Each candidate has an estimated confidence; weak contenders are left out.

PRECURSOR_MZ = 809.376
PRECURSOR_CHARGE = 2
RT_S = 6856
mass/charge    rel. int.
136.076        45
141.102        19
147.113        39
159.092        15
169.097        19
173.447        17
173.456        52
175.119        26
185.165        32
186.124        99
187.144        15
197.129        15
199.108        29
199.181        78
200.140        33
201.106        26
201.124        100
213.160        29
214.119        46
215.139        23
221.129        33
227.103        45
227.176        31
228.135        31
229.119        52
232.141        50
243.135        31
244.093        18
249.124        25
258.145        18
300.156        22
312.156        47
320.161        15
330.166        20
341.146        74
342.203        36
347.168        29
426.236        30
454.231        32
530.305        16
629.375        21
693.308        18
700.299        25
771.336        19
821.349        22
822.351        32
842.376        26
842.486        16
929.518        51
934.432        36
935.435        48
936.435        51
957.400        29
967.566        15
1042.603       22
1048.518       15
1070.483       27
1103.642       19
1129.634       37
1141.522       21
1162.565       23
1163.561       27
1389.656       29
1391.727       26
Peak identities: 147.11 y1; 201.12 a2; 229.12 b2; 300.16 internal ALD; 312.16 b3-H2O; 320.16 internal TFA; 330.17 b3; 700.30 y6; 771.34 y7; 842.38 y8; 957.40 y9; 1070.48 y10; 1141.52 y11
Candidate: DITFALDAASSEFCK, 99%
Mods: none
Formula: C71H108N16O25S
Explained intensity: 21%
Source protein: Enolase (eno, Q8RI55)
Species: Fusobacterium nucleatum
Order not fixed by the main ion series: D1-I2, S10-C14

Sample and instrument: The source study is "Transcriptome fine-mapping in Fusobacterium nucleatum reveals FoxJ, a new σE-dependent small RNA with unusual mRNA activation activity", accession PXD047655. Material from Fusobacterium nucleatum subsp. nucleatum ATCC 23726 was analysed. Sample details: strain: ATCC 23726; material: cells; genome: NZ_CP028109.1. Protease used: trypsin. Spectra were acquired by HCD fragmentation; the instrument was Orbitrap Fusion.